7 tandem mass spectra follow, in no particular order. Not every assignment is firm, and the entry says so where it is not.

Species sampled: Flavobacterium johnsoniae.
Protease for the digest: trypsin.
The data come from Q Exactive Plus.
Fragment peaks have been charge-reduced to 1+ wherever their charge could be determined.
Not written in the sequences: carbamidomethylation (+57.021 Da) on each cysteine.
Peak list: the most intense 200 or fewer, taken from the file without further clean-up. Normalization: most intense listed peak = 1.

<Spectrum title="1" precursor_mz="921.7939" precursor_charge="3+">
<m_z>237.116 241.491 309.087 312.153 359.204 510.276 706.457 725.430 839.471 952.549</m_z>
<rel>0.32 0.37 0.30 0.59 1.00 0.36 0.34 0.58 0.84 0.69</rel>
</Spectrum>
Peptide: HEDM[Oxidation]PFLEDGTPVDIVLNPLGVPSR 60%
Explained peaks: 359.20 is y3; 725.43 is y7; 839.47 is y8; 952.55 is y9; 312.15 is PVD internal

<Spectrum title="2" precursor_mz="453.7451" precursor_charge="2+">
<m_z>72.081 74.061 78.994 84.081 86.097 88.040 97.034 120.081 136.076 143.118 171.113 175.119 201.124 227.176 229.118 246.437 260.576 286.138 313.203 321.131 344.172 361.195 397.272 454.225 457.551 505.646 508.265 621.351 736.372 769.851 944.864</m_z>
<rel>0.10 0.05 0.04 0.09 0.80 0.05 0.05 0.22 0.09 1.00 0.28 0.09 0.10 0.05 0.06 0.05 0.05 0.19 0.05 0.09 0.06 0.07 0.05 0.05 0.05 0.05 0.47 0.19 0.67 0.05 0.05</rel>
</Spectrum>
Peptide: GLDIFWR 99%
Explained peaks: 175.12 is y1; 361.20 is y2; 508.27 is y3; 621.35 is y4; 736.37 is y5; 171.11 is b2; 286.14 is b3; 344.17 is y2-NH3; 143.12 is a2; 201.12 is LD-CO internal; 229.12 is LD internal; 86.10 is immonium L/I; 88.04 is immonium D; 120.08 is immonium F

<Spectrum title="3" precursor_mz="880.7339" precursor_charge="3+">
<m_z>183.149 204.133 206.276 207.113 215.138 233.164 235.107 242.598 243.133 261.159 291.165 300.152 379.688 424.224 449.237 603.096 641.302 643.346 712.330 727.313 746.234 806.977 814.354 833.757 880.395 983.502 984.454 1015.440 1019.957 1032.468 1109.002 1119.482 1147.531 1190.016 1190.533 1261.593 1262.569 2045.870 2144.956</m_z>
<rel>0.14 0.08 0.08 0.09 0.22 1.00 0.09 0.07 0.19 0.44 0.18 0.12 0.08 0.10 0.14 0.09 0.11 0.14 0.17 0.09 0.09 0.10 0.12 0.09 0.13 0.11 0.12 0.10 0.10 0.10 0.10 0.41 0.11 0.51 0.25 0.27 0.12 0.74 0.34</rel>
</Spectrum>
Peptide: IEGAGM[Oxidation]AFENETIDYGTIAHNADGK 90%
Explained peaks: 204.13 is y2; 641.30 is y6; 712.33 is y7; 983.50 is y10; 1261.59 is y12; 243.13 is b2; 300.15 is b3; 1190.53 is y23-H2O++; 215.14 is a2

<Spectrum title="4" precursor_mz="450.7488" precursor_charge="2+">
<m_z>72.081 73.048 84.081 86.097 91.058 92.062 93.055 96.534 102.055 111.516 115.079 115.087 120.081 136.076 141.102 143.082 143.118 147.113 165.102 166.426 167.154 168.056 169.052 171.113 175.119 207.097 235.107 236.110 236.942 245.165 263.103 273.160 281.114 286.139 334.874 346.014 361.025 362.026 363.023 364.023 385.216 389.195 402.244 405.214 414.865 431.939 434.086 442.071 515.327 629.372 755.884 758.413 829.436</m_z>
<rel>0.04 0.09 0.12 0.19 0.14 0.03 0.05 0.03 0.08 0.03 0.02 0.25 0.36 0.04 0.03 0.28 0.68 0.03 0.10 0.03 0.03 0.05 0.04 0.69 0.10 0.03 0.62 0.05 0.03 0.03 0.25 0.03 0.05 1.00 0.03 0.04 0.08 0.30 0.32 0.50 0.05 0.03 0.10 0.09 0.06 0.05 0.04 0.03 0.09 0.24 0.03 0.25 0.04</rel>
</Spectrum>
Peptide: AAENLNIR 99%
Explained peaks: 175.12 is y1; 402.24 is y3; 515.33 is y4; 629.37 is y5; 758.41 is y6; 143.08 is b2; 385.22 is y3-NH3; 115.09 is a2; 86.10 is immonium L/I; 102.06 is immonium E

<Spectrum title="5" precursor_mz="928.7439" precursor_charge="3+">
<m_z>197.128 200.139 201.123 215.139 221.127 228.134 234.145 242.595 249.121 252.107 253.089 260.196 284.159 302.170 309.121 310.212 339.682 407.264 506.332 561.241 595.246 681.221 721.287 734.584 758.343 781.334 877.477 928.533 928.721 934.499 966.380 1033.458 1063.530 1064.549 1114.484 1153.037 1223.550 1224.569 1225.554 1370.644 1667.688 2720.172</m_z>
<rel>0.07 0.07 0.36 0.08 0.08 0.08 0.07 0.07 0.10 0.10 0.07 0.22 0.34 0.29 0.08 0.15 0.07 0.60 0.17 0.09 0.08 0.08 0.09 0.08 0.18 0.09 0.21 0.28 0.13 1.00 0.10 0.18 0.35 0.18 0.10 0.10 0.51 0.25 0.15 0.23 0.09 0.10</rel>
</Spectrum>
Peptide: SLTFGEEGPTTM[Oxidation]M[Oxidation]FCEGGGEQVFLK 90%
Explained peaks: 260.20 is y2; 407.26 is y3; 506.33 is y4; 877.48 is y8; 934.50 is y9; 1063.53 is y10; 1370.64 is y12; 201.12 is b2; 302.17 is b3; 284.16 is b3-H2O; 197.13 is LT-H2O internal; 200.14 is QV-CO internal; 215.14 is LT internal; 221.13 is TF-CO internal; 228.13 is QV internal; 249.12 is TF internal

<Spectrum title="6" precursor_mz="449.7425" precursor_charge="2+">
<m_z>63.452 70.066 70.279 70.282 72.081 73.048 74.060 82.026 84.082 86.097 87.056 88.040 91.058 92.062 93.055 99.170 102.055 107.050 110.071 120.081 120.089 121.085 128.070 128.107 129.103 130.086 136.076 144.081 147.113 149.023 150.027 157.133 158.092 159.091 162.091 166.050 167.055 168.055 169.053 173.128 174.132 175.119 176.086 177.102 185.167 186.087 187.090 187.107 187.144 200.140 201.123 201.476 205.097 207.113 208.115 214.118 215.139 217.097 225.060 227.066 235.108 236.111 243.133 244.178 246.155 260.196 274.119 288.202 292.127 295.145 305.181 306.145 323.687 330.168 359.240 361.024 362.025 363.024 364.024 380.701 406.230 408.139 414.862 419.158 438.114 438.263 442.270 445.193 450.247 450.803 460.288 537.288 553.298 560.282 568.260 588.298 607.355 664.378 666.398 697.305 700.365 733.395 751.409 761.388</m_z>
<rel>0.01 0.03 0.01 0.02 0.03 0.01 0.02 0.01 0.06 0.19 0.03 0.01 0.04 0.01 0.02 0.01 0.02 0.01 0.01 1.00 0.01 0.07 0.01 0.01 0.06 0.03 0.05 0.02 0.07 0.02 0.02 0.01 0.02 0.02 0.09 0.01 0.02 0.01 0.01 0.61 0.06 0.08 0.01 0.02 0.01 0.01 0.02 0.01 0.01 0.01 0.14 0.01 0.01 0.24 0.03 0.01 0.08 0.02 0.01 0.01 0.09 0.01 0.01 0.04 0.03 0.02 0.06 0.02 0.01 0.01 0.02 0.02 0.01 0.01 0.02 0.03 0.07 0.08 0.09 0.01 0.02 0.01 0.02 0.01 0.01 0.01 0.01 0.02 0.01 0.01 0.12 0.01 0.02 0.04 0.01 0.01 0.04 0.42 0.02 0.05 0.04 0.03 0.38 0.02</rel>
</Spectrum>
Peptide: FSGFTIAR 99%
Explained peaks: 175.12 is y1; 246.16 is y2; 359.24 is y3; 460.29 is y4; 607.36 is y5; 664.38 is y6; 751.41 is y7; 235.11 is b2; 292.13 is b3; 158.09 is y1-NH3; 323.69 is y6-H2O++; 733.40 is y7-H2O; 217.10 is b2-H2O; 274.12 is b3-H2O; 207.11 is a2; 177.10 is GF-CO internal; 187.14 is TI-CO internal; 205.10 is GF internal; 215.14 is TI internal; 306.15 is GFT internal; 74.06 is immonium T; 86.10 is immonium L/I; 120.08 is immonium F; 121.09 is immonium F 13C; 208.12 is a2 13C; 236.11 is b2 13C

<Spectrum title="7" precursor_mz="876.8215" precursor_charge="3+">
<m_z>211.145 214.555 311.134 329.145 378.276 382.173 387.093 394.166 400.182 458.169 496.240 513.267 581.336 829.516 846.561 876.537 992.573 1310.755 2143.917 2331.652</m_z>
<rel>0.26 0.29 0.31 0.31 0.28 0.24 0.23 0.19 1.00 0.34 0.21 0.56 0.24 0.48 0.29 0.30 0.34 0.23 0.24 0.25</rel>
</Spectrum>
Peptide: EAQAIPSISPVIIDTTYASQLGIIK 60%
Explained peaks: 829.52 is y8; 992.57 is y9; 329.15 is b3; 400.18 is b4; 513.27 is b5; 311.13 is b3-H2O; 382.17 is b4-H2O; 496.24 is b5-NH3; 211.15 is IP internal